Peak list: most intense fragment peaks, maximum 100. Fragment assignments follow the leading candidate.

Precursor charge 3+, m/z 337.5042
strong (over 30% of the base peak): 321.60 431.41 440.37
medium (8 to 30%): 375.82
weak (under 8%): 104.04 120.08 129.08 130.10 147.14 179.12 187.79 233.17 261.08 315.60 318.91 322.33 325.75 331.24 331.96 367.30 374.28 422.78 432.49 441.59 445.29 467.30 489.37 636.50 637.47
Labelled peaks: 440.37 (y_7^2), 431.41 (y_7-H2O^2), 375.82 (y_6^2), 233.17 (a_2), 261.08 (b_2), 374.28 (y_3), 187.79 (y_3^2), 489.37 (y_4), 147.14 (y_1), 120.08 (immonium F)
Interpretation: MENFDKVK (secure, 99%)
Calculated monoisotopic mass: 1009.4903 Da | Share of listed intensity explained: 56% | From protein: Acyl carrier protein (acpP, A6QGD2) | Residues: 1-8 | Organism: Staphylococcus aureus | Precursor neutral mass: 1009.491 Da

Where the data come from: The sample was sourced from Staphylococcus aureus subsp. aureus str. Newman. Recorded for this sample: strain: Newman; material: cells; medium: chemically defined medium without methionine; treatment: methionine addition after methionine deprivation; dose: 10 mM methionine. Proteolysis was carried out with trypsin. Fragment masses are of low resolution, good to about 0.5 m/z.